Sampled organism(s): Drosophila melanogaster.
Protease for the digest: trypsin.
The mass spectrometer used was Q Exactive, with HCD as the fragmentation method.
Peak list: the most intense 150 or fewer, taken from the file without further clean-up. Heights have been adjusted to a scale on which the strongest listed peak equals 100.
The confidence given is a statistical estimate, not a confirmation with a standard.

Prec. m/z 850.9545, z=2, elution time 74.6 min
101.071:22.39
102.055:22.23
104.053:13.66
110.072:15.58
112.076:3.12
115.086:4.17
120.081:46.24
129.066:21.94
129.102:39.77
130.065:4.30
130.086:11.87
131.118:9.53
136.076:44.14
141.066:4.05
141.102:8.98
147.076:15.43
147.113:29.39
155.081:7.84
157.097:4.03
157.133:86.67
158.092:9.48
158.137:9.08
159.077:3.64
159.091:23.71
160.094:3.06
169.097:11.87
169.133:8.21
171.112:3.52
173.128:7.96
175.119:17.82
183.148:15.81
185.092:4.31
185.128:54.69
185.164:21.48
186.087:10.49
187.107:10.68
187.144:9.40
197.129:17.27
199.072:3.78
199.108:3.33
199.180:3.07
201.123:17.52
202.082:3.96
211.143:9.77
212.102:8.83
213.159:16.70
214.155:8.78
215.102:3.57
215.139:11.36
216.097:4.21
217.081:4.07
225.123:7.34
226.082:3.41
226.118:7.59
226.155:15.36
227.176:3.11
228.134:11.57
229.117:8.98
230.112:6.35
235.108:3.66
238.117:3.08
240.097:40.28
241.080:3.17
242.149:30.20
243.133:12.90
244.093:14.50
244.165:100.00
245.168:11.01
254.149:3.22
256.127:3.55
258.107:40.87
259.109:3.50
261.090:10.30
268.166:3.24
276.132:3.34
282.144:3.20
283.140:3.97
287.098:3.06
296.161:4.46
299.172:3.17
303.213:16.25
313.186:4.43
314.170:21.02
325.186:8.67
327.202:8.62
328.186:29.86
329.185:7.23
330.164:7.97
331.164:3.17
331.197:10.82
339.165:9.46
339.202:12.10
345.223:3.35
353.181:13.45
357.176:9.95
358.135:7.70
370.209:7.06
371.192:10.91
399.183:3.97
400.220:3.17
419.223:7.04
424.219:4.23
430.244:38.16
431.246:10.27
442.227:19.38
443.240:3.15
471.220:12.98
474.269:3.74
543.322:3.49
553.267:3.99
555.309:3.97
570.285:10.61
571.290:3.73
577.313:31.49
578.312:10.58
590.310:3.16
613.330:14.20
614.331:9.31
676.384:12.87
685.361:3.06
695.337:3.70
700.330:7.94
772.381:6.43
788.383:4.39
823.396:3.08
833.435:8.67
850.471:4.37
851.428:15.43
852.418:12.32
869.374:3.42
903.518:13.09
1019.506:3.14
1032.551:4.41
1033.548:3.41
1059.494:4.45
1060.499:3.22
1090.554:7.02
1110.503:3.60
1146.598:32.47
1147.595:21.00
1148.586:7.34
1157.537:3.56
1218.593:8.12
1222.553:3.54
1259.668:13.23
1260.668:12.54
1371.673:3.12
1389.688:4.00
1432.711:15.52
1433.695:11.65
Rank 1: AIEQINENLVFWPK
Confidence: confident
Formula: C80H121N19O22; Theoretical neutral mass: 1699.8934 Da; Precursor mass error: +0.6 ppm; Explained intensity: 45%; Bonds covered: 10 of 13; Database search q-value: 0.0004; Protein match: Protein MAK16 homolog (Rbm13, Q9W3B2); Position in protein: 89-102; Taxon: Drosophila melanogaster; Measured neutral mass: 1699.894 Da
Fragment ions: 101.071 = immonium Q | 102.055 = immonium E | 120.081 = immonium F | 129.102 = y1-H2O | 130.086 = y1-NH3 | 147.113 = y1 | 157.133 = a2 | 158.137 = a2 13C | 159.091 = immonium W | 160.094 = immonium W 13C | 185.128 = b2 | 226.155 = y2-H2O | 244.165 = y2 | 245.168 = y2 13C | 296.161 = b3-H2O | 314.170 = b3 | 327.202 = internal-NLV | 339.165 = internal-INE-H2O | 353.181 = internal-IEQ-H2O | 357.176 = internal-INE | 358.135 = internal-NEN | 371.192 = internal-IEQ | 424.219 = b4-H2O | 430.244 = y3 | 431.246 = y3 13C | 442.227 = b4 | 471.220 = internal-INEN | 474.269 = internal-NLVF | 555.309 = b5 | 577.313 = y4 | 578.312 = y4 13C | 676.384 = y5 | 685.361 = y11-H2O++ | 1032.551 = y8 | 1033.548 = y8 13C | 1146.598 = y9 | 1147.595 = y9 13C | 1259.668 = y10 | 1260.668 = y10 13C